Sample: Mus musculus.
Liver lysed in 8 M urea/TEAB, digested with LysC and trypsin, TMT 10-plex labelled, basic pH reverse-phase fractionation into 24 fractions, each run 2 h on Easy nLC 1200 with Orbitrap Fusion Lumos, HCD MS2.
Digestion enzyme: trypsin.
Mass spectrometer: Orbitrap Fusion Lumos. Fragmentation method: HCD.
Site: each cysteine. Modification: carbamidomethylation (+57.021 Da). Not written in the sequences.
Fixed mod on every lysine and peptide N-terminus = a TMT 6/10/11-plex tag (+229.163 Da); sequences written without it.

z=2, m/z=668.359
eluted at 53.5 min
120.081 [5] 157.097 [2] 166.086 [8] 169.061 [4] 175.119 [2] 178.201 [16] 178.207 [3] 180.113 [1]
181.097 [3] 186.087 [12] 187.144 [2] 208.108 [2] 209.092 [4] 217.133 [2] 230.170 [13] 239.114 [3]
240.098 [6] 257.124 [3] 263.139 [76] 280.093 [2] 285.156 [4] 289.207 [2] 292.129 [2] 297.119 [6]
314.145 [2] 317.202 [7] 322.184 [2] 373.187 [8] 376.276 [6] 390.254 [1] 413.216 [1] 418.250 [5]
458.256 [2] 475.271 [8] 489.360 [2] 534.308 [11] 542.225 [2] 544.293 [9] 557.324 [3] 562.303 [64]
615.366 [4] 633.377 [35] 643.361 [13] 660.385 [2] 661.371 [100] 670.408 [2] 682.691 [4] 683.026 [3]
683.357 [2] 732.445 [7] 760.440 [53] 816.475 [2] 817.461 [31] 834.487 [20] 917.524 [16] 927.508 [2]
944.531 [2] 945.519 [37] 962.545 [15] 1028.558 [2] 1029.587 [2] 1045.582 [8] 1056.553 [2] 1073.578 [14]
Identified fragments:
mz,ion
166.086,y1
263.139,y2
317.202,b1
418.250,b2
475.271,b3
562.303,b4
661.371,b5
760.440,b6
817.461,b7
945.519,b8
1073.578,b9
373.187,y3-H2O
544.293,b4-H2O
643.361,b5-H2O
927.508,b8-H2O
1056.553,b9-NH3
289.207,a1
390.254,a2
534.308,a4
633.377,a5
732.445,a6
917.524,a8
1045.582,a9
157.097,int. VG
186.087,int. GQ
257.124,int. QQ
285.156,int. VGQ
314.145,int. GQQ
413.216,int. VGQQ
120.081,immonium F
230.170,whole tag
Best match: STGSVVGQQPF
Reliability: 99%
Modified residues: only the fixed ones; Explained intensity: 81%; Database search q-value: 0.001; From protein: Delta-1-pyrroline-5-carboxylate dehydrogenase, mitochondrial (Aldh4a1, Q8CHT0); Protein positions: 509-519; Measured neutral mass: 1334.703 Da; Peptide ends: one end was not made by the enzyme